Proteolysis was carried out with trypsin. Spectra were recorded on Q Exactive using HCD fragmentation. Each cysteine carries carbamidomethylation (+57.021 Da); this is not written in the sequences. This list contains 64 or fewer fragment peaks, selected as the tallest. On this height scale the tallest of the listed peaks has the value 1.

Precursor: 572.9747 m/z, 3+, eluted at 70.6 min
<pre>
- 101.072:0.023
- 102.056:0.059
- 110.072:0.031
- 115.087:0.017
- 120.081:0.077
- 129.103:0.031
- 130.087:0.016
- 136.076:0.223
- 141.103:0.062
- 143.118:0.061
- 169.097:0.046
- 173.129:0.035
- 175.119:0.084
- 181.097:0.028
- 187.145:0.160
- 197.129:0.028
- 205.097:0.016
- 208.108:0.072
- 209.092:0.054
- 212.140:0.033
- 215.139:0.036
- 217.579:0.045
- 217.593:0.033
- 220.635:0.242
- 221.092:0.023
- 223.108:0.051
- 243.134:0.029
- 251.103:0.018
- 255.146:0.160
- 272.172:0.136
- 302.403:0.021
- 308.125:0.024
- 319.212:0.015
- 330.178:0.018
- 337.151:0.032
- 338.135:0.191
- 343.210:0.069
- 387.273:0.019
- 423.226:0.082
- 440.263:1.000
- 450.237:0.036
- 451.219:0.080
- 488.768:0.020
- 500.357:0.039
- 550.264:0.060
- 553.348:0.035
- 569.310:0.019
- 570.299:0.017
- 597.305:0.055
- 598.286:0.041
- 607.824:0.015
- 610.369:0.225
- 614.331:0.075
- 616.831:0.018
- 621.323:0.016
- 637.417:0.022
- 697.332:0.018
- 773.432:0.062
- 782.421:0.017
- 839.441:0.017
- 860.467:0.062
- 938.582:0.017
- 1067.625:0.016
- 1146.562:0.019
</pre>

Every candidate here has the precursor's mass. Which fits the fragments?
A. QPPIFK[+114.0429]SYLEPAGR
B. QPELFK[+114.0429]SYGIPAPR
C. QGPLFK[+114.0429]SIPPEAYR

B
Count the b and y ions that match: 1 for A, 9 for B and 2 for C.

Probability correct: 0.99
Peak identities: 101.072 is a1; 102.056 is E immonium; 120.081 is F immonium; 136.076 is Y immonium; 141.103 is PA-CO internal; 169.097 is PA internal; 175.119 is y1; 208.108 is b2-H2O; 209.092 is b2-NH3; 215.139 is EL-CO internal; 220.635 is y4++; 221.092 is YG internal; 223.108 is SY-CO internal; 243.134 is EL internal; 251.103 is SY internal; 255.146 is y2-NH3; 272.172 is y2; 308.125 is SYG internal; 330.178 is K[+114.0429]S internal; 337.151 is b3-H2O; 338.135 is b3-NH3; 343.210 is y3; 440.263 is y4; 450.237 is b4-H2O; 451.219 is b4-NH3; 550.264 is K[+114.0429]SYG internal; 553.348 is y5; 597.305 is b5-H2O; 598.286 is b5-NH3; 610.369 is y6; 616.831 is y10-NH3++; 773.432 is y7; 839.441 is b6-H2O; 860.467 is y8; 1146.562 is b9-H2O